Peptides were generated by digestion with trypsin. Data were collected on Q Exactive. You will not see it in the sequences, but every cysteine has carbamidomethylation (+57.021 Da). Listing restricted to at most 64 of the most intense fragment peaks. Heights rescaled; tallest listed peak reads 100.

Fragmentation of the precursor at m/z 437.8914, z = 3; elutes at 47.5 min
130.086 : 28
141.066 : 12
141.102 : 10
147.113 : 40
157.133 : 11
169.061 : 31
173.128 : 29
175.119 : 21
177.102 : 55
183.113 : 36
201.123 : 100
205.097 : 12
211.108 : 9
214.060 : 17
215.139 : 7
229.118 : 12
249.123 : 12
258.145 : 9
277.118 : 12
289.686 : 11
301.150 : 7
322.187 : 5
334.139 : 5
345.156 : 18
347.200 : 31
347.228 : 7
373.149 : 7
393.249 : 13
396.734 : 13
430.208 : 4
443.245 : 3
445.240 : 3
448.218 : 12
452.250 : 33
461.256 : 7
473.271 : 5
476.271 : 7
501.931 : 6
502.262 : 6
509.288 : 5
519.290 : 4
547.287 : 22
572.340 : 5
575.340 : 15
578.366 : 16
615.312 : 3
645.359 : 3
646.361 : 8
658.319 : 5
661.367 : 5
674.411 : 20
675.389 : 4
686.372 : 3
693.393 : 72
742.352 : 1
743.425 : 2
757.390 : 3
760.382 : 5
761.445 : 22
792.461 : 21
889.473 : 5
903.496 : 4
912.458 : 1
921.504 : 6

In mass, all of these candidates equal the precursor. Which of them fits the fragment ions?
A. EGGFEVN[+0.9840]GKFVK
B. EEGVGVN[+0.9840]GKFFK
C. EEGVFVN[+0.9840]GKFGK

Answer: A

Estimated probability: 99%
Matched peaks: 693.39 (y6) | 147.11 (y1) | 452.25 (y8-H2O++) | 169.06 (b2-H2O) | 347.20 (y6++) | 130.09 (y1-NH3) | 792.46 (y7) | 578.37 (y5) | 393.25 (y3) | 396.73 (y7++) | 448.22 (internal N[+0.9840]GKF) | 289.69 (y5++) | 373.15 (b4-H2O) | 301.15 (internal N[+0.9840]GK) | 461.26 (y8++) | 921.50 (y8) | 334.14 (internal GFE) | 903.50 (y8-H2O)